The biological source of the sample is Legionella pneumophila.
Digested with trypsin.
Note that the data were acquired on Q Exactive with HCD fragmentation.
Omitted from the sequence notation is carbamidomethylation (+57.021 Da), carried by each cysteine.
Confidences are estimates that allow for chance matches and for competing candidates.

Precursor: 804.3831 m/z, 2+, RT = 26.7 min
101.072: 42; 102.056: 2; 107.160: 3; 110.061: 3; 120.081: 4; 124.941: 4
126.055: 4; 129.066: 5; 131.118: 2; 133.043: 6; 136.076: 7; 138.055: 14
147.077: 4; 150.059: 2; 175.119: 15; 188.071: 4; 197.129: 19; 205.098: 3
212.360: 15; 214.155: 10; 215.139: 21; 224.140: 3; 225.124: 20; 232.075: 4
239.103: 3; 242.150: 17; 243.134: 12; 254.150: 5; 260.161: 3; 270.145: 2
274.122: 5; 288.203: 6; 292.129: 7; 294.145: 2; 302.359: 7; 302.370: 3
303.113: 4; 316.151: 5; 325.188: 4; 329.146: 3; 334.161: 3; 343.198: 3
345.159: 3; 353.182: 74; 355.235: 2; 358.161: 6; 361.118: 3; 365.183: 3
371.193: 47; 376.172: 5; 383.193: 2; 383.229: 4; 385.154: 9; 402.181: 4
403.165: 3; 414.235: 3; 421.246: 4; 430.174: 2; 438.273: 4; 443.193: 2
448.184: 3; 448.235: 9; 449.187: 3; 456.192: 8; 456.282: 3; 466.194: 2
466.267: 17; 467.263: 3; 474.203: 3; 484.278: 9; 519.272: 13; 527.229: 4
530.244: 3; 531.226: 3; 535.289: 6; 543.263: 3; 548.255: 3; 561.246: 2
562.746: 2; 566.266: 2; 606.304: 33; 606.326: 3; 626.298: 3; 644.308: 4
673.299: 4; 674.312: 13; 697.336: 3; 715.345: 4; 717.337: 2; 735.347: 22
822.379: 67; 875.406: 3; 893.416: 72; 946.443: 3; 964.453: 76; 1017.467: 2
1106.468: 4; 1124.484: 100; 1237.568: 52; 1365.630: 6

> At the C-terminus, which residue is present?
Arginine [R].

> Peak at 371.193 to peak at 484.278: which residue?
The gap equals 113.085 and corresponds to leucine or isoleucine (L/I), which has a residue mass of 113.084.

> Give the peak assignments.
1124.484 y10
964.453 y9
353.182 b3-H2O
893.416 y8
822.379 y7
1237.568 y11
371.193 b3
101.072 immonium Q
606.304 y5
735.347 y6
215.139 a2
225.124 b2-H2O
242.150 int. LQ
466.267 b4-H2O
175.119 y1
674.312 y12-H2O^2+
519.272 y4
243.134 b2
214.155 int. LQ-CO
448.235 y3
484.278 b4
133.043 immonium C(cam)
288.203 y2
1365.630 y12
274.122 int. LC
715.345 b6
402.181 int. QLC
303.113 int. CAA
644.308 b5
1106.468 y10-H2O
232.075 int. CA
875.406 y8-H2O
345.159 int. LCA
343.198 a3
946.443 y9-H2O
626.298 b5-H2O
697.336 b6-H2O
456.282 a4
102.056 a1
562.746 y10^2+
355.235 int. LQL
717.337 y6-H2O

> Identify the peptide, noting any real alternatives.
ELQLCAASESACIR
Confidence in the match: confident
Other candidates: -

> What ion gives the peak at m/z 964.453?
What appears at m/z 964.453 is y9, namely the last 9 residues (AASESACIR), charge 1+.

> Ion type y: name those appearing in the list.
y1, y2, y3, y4, y5, y6, y7, y8, y9, y10, y11 and y12.